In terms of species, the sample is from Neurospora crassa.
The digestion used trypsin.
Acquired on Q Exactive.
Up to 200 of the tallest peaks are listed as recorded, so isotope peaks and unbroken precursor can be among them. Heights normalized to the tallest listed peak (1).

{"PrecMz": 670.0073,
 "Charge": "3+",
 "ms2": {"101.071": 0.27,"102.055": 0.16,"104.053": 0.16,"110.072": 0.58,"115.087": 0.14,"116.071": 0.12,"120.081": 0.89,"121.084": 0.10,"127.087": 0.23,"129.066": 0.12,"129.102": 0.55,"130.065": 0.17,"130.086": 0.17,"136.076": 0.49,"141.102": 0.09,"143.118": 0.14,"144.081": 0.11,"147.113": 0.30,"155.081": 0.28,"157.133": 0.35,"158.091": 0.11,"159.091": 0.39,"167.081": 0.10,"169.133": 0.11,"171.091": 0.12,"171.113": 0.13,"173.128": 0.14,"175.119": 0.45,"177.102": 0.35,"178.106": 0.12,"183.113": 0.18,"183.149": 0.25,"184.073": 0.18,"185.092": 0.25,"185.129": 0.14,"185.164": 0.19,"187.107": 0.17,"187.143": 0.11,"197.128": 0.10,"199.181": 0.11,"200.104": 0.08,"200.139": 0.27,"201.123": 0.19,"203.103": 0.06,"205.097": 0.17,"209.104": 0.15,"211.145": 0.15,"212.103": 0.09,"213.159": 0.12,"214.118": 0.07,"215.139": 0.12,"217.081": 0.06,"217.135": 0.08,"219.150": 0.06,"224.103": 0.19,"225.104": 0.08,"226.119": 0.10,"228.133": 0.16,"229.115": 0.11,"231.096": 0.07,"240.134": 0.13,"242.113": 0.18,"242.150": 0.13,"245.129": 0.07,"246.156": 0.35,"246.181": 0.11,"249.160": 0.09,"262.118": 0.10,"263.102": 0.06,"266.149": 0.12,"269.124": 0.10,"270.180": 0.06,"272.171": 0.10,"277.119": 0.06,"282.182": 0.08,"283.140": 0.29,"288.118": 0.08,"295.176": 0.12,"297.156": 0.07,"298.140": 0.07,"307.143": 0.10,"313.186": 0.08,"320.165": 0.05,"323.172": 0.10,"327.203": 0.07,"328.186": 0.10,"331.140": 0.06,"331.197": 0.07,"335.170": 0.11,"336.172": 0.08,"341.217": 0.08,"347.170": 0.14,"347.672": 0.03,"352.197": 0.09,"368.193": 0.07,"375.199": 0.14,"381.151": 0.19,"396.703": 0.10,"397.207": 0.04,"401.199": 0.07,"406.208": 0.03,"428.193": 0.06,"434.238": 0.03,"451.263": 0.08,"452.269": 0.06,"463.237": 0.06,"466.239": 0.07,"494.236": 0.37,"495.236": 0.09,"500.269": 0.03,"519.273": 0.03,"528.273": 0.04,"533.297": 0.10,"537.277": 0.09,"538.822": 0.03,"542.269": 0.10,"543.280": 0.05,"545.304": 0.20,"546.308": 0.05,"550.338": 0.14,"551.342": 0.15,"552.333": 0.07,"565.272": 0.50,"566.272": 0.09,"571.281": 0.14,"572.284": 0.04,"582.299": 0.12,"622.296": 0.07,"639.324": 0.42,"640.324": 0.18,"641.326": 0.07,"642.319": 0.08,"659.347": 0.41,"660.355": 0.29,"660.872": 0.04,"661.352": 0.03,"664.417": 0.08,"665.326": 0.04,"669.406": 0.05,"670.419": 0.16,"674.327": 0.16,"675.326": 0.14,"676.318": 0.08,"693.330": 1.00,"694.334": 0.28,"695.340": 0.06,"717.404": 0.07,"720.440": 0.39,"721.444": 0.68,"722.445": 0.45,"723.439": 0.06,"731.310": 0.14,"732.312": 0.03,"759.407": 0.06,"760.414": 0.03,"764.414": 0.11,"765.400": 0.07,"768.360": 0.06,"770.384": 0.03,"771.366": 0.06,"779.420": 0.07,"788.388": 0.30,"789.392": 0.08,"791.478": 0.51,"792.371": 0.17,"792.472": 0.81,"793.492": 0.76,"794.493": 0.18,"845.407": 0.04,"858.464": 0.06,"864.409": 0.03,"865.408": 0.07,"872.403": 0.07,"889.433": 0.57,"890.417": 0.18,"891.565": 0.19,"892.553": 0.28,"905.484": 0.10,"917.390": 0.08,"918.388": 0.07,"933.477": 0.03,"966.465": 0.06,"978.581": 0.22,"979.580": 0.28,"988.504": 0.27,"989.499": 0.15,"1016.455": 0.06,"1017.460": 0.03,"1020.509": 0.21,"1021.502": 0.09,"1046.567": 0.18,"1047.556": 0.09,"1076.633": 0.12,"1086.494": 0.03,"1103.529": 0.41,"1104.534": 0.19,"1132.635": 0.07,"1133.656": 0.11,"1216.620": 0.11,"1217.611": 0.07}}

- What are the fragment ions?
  {"175.119": "y(1)", "246.156": "y(2)", "375.199": "y(3)", "545.304": "y(5)", "659.347": "y(6)", "788.388": "y(7)", "889.433": "y(8)", "988.504": "y(9)", "1103.529": "y(10)", "1216.620": "y(11)", "209.104": "b(2)", "381.151": "b(4)", "494.236": "b(5)", "565.272": "b(6)", "283.140": "b(6)^2+", "693.330": "b(7)", "347.170": "b(7)^2+", "396.703": "b(8)^2+", "905.484": "b(9)", "1020.509": "b(10)", "158.091": "y(1)-NH3", "528.273": "y(5)-NH3", "642.319": "y(6)-NH3", "770.384": "y(7)-H2O", "771.366": "y(7)-NH3", "872.403": "y(8)-NH3", "466.239": "a(5)", "537.277": "a(6)", "313.186": "int(LAQ)", "328.186": "int(VID)", "341.217": "int(QVI)", "101.071": "Q immonium", "102.055": "E immonium", "110.072": "H immonium", "347.672": "b(7)^2+ iso1", "397.207": "b(8)^2+ iso1", "495.236": "b(5) iso1", "546.308": "y(5) iso1", "566.272": "b(6) iso1", "660.355": "y(6) iso1", "694.334": "b(7) iso1", "695.340": "b(7) iso2", "789.392": "y(7) iso1", "989.499": "y(9) iso1", "1104.534": "y(10) iso1"}

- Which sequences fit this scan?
  HAGDLAQVIDVTENGLEAR - very high

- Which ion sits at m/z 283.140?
  The ion b(6)^2+ accounts for m/z 283.140: the first 6 residues (HAGDLA), charge 2+.

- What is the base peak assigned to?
  The m/z 693.330 peak is b(7), meaning the first 7 residues (HAGDLAQ), charge 1+.

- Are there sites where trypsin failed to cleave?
  No site was missed.

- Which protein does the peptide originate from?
  Transcription elongation factor spt5 (trf-3, Q7S3C4), residues 349 to 367.